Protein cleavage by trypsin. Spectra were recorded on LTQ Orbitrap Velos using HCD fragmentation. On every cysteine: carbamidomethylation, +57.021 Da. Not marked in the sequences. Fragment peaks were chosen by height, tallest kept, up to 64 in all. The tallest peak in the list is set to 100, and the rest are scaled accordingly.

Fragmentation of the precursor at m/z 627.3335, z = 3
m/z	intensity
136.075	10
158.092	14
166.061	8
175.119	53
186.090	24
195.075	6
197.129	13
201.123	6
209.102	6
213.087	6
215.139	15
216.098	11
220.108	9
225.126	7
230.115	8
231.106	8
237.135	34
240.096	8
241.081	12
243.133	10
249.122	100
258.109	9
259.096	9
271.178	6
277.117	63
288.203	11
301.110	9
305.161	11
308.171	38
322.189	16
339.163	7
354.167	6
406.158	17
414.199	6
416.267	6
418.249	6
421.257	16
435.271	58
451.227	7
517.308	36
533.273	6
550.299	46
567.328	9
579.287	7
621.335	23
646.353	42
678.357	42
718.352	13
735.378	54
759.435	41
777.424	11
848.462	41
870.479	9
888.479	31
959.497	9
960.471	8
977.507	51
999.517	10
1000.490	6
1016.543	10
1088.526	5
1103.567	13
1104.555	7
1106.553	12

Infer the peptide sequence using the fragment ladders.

Taking the precursor at m/z 627.3335 with its charge of 3+, we get a neutral mass of 1878.979 Da.

y series, read from the C-terminus, beginning at water plus a proton (19.018):
y1 175.119: +156.101 = R
y2 288.203: +113.084 = L/I
y3 416.267: +128.064 = Q
y4 517.308: +101.041 = T
y5 646.353: +129.045 = E
y6 759.435: +113.082 = L/I
y7 888.479: +129.044 = E
y8 1016.543: +128.064 = Q
y9 1103.567: +87.024 = S
Between the last y ion and the whole peptide (MH+): 776.42 = a stretch of undetermined residues

b ions in order from the N-terminus, measured from a proton (1.007):
b2 237.135: +236.128 = maybe H + V; order not shown
b3 308.171: +71.036 = A
b4 421.257: +113.086 = L/I
b5 550.299: +129.042 = E
b6 678.357: +128.058 = Q
b7 777.424: +99.067 = V

Sequence with mass gaps: [236.128 Da]ALEQVSQELETQLR. L is written for L/I.

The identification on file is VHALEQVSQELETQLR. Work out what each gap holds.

VH accounts for the 236.128 gap (calc. 236.127).
The whole peptide comes to 1878.980 Da, against 1878.979 measured.

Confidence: very strong
Assignments:
| m/z | ion |
|---|---|
| 158.092 | y1-17 |
| 175.119 | y1 |
| 209.102 | internal HA |
| 215.139 | internal LE-28 |
| 216.098 | internal SQ |
| 230.115 | internal TQ |
| 237.135 | b2 |
| 240.096 | internal EQ-18 |
| 243.133 | internal LE |
| 258.109 | internal EQ |
| 271.178 | y2-17 |
| 288.203 | y2 |
| 308.171 | b3 |
| 322.189 | internal HAL |
| 416.267 | y3 |
| 421.257 | b4 |
| 451.227 | internal HALE |
| 517.308 | y4 |
| 550.299 | b5 |
| 621.335 | prec-18^3 |
| 646.353 | y5 |
| 678.357 | b6 |
| 759.435 | y6 |
| 777.424 | b7 |
| 870.479 | y7-18 |
| 888.479 | y7 |
| 999.517 | y8-17 |
| 1016.543 | y8 |
| 1103.567 | y9 |